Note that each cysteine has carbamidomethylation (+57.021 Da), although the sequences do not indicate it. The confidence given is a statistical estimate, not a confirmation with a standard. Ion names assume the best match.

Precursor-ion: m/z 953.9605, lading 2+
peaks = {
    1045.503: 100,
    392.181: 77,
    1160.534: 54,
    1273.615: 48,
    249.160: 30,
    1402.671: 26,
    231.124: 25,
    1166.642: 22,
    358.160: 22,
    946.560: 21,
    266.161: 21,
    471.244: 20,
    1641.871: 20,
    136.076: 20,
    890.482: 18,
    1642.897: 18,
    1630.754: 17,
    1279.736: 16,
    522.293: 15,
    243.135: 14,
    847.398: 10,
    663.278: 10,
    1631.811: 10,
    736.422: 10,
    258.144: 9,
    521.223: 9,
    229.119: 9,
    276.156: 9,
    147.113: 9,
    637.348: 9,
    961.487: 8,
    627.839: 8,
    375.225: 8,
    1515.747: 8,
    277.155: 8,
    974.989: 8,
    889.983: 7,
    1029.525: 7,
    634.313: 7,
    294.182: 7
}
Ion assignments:
136.076,imm(Y)
147.113,y(1)+
229.119,internal DL
243.135,internal LE
249.160,a(2)+
258.144,y(2)-H2O+
276.156,y(2)+
277.155,b(2)+
358.160,internal DLE
392.181,b(3)+
471.244,internal DLEL
521.223,internal YDLE
634.313,b(5)+
663.278,y(5)+
847.398,y(7)+
1045.503,y(9)+
1160.534,y(10)+
1273.615,y(11)+
1402.671,y(12)+
1515.747,y(13)+
1630.754,y(14)+
Best candidate: LYDLELDPTALEEEEK [very high]
Modifications: none
Elemental formula: C84H131N17O33
Calculated mass: 1905.9095 Da
Precursor error: -1.6 ppm
Explained intensity: 67%
Protein's organism: Homo sapiens
Precursor neutral mass: 1905.906 Da
Order not shown by the fragments: L1-Y2, P8-T9, A10-L11

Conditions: Organism of origin: Homo sapiens. Fragmented by HCD.